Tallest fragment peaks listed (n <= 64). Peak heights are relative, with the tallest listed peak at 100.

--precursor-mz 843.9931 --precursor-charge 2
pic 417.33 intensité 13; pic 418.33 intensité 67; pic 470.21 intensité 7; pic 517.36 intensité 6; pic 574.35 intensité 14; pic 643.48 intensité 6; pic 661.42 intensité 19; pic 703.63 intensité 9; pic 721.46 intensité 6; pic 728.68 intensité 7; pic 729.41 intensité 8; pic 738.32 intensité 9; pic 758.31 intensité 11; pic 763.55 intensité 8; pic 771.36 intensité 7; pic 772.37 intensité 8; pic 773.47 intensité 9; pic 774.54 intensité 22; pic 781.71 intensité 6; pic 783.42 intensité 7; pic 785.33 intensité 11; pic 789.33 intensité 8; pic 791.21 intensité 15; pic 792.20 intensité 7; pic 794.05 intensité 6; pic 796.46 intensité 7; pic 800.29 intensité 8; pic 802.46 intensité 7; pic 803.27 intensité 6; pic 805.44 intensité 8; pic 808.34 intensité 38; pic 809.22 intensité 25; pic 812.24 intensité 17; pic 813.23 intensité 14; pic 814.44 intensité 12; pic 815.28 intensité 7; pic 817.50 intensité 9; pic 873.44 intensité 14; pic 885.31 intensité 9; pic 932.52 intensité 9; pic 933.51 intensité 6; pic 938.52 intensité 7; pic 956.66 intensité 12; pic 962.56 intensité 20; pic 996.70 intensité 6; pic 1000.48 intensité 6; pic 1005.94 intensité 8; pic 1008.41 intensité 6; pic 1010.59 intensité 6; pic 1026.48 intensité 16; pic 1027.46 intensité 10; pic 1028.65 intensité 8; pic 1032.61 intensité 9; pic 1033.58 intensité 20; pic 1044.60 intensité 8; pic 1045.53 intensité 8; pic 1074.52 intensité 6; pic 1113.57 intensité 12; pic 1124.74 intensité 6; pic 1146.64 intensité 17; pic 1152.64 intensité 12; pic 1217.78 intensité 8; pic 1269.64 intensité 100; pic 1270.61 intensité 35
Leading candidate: VLQEALC[Carbamidomethyl]VISGVPGLK[Label:2H(4)]
Estimated probability: 99%
Modified residues: carbamidomethylation on C7 and a SILAC label on K16; Theoretical neutral mass: 1685.9688 Da; Precursor mass error: +1.7 ppm; Share of listed intensity explained: 49%; Bonds covered: 9 of 15; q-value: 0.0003; Protein's organism: Homo sapiens; Precursor neutral mass: 1685.972 Da; Order taken from the database: V1-E4, P13-K16
Peaks accounted for:
pic 417.33 intensité 13 n/a; pic 418.33 intensité 67 y4; pic 470.21 intensité 7 b4; pic 517.36 intensité 6 y5; pic 574.35 intensité 14 y6; pic 643.48 intensité 6 y7-H2O; pic 661.42 intensité 19 y7; pic 703.63 intensité 9 n/a; pic 721.46 intensité 6 n/a; pic 728.68 intensité 7 n/a; pic 729.41 intensité 8 n/a; pic 738.32 intensité 9 n/a; pic 758.31 intensité 11 n/a; pic 763.55 intensité 8 n/a; pic 771.36 intensité 7 n/a; pic 772.37 intensité 8 n/a; pic 773.47 intensité 9 n/a; pic 774.54 intensité 22 y8; pic 781.71 intensité 6 n/a; pic 783.42 intensité 7 n/a; pic 785.33 intensité 11 n/a; pic 789.33 intensité 8 n/a; pic 791.21 intensité 15 n/a; pic 792.20 intensité 7 n/a; pic 794.05 intensité 6 n/a; pic 796.46 intensité 7 b7-H2O; pic 800.29 intensité 8 n/a; pic 802.46 intensité 7 n/a; pic 803.27 intensité 6 n/a; pic 805.44 intensité 8 n/a; pic 808.34 intensité 38 n/a; pic 809.22 intensité 25 n/a; pic 812.24 intensité 17 n/a; pic 813.23 intensité 14 n/a; pic 814.44 intensité 12 b7; pic 815.28 intensité 7 b7 M+1; pic 817.50 intensité 9 n/a; pic 873.44 intensité 14 y9; pic 885.31 intensité 9 n/a; pic 932.52 intensité 9 n/a; pic 933.51 intensité 6 n/a; pic 938.52 intensité 7 n/a; pic 956.66 intensité 12 n/a; pic 962.56 intensité 20 n/a; pic 996.70 intensité 6 n/a; pic 1000.48 intensité 6 n/a; pic 1005.94 intensité 8 n/a; pic 1008.41 intensité 6 n/a; pic 1010.59 intensité 6 n/a; pic 1026.48 intensité 16 b9; pic 1027.46 intensité 10 b9 M+1; pic 1028.65 intensité 8 n/a; pic 1032.61 intensité 9 n/a; pic 1033.58 intensité 20 y10; pic 1044.60 intensité 8 n/a; pic 1045.53 intensité 8 n/a; pic 1074.52 intensité 6 n/a; pic 1113.57 intensité 12 b10; pic 1124.74 intensité 6 n/a; pic 1146.64 intensité 17 y11; pic 1152.64 intensité 12 b11-H2O; pic 1217.78 intensité 8 y12; pic 1269.64 intensité 100 b12; pic 1270.61 intensité 35 b12 M+1

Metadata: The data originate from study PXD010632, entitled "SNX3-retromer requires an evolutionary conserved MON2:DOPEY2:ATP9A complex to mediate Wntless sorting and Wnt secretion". The analysed material came from Homo sapiens. The sample: strain: RPE-1; material: cell lysate; extract: GFP nanotrap immunoprecipitation; silac channels: GFP (light), GFP-SNX3 (medium), GFP-SNX12 (heavy). Proteins were proteolysed with trypsin. Instrument: LTQ Orbitrap Velos (fragmentation by CID). MS2 resolution: low (0.5 m/z tolerance).